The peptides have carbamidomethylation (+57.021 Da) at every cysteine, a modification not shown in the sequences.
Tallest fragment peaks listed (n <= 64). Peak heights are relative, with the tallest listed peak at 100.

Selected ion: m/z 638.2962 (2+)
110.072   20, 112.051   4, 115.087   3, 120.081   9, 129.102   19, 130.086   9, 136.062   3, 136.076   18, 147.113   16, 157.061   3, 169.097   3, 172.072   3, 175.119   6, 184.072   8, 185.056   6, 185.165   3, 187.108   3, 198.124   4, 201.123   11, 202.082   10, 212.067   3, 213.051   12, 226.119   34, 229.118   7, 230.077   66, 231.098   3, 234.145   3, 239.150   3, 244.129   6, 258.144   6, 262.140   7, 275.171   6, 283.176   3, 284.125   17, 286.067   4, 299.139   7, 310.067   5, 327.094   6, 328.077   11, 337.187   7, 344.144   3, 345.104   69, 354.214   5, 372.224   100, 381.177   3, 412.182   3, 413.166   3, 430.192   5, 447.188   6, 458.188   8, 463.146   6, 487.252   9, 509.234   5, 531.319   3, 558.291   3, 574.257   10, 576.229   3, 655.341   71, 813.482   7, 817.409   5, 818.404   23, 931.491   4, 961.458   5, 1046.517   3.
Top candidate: NDDLYPADPQK
How sure: 0.99
Molecular formula: C55H82N14O21 | Calculated monoisotopic mass: 1274.5779 Da | Precursor mass error: -0.0 ppm | Share of listed intensity explained: 78% | Measured neutral mass: 1274.578 Da | Residues whose order the peaks leave open: N1-D2
Annotated peaks:
147.113 y1+ +K
275.171 y2+ +Q
372.224 y3+ +P
487.252 y4+ +D
558.291 y5+ +A
655.341 y6+ +P
818.404 y7+ +Y
931.491 y8+ +L
1046.517 y9+ +D
230.077 b2+ +ND
345.104 b3+ +D
458.188 b4+ +L
129.102 y1-H2O+
130.086 y1-NH3+
258.144 y2-NH3+
354.214 y3-H2O+
212.067 b2-H2O+
213.051 b2-NH3+
327.094 b3-H2O+
328.077 b3-NH3+
202.082 a2+
430.192 a4+
169.097 internal PA
198.124 internal PQ-CO
201.123 internal DL-CO
226.119 internal PQ
229.118 internal DL
284.125 internal PAD
344.144 internal DDL
381.177 internal PADP
412.182 internal ADPQ
447.188 internal YPAD
509.234 internal PADPQ
136.076 imm(Y)

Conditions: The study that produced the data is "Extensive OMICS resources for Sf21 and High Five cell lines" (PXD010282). The study's record names Spodoptera frugiperda and Trichoplusia ni. Conditions of this sample: strain: Sf21; material: cells; extract: tryptic peptides, high pH reversed-phase prefractionated; method: MaxQuant Andromeda peak list, HCD FTMS. The enzyme used for digestion was trypsin. These are deconvoluted peaks, so an ion of higher charge, the precursor included, can appear at its 1+ m/z.